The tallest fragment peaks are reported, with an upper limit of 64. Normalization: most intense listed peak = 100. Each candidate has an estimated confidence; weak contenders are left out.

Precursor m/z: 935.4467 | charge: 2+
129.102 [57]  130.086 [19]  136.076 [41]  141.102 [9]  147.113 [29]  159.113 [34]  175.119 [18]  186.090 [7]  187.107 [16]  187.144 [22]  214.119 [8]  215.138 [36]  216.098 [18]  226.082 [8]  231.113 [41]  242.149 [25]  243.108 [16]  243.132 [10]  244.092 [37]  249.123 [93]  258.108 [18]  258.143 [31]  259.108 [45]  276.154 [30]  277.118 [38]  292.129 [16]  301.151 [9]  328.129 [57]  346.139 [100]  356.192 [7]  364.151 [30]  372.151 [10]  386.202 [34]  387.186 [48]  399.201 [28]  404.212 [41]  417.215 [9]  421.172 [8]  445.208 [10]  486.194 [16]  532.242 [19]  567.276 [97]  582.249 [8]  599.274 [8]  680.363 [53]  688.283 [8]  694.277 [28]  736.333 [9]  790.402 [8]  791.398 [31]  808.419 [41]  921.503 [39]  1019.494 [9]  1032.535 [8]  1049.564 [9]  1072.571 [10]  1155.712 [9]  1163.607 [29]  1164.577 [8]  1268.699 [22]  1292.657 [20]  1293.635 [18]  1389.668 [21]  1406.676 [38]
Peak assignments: y1-18 129.102; y1-17 130.086; Y immonium 136.076; y1 147.113; SV-28 internal 159.113; SV internal 187.107; VN internal 214.119; NE-28 internal 216.098; NE-18 internal 226.082; QL internal 242.149; NQ internal 243.108; NE internal 244.092; a2 249.123; QE internal 258.108; y2-18 258.143; b2-18 259.108; y2 276.154; b2 277.118; YQ internal 292.129; SVN internal 301.151; b3-18 346.139; NQL internal 356.192; b3 364.151; ENQ internal 372.151; y3-18 386.202; y3-17 387.186; y3 404.212; YQE internal 421.172; b4-18 445.208; NENQ internal 486.194; y4 567.276; y5 680.363; b6-18 688.283; y6-18 790.402; y6-17 791.398; y6 808.419; y7 921.503; y8-17 1032.535; y8 1049.564; y9 1163.607; y10 1292.657; y11-17 1389.668; y11 1406.676
Ranked matches:
1. EFSVNENQLQLYQEK with an M+1 precursor (likely, 75%)
2. EFSVN[Deamidated]ENQLQLYQEK (unlikely, 10%)
A deamidated peptide is hard to tell from a heavier isotope of the unmodified one.
Taxon: Homo sapiens

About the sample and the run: Source species: Homo sapiens. Conditions of this sample: clinical group: rheumatoid arthritis; material: CD19+ B cells; treatment: tocilizumab; time: 4 months; method: LC-MS/MS Q Exactive. Protein digestion was performed with trypsin. Spectra were acquired by HCD fragmentation.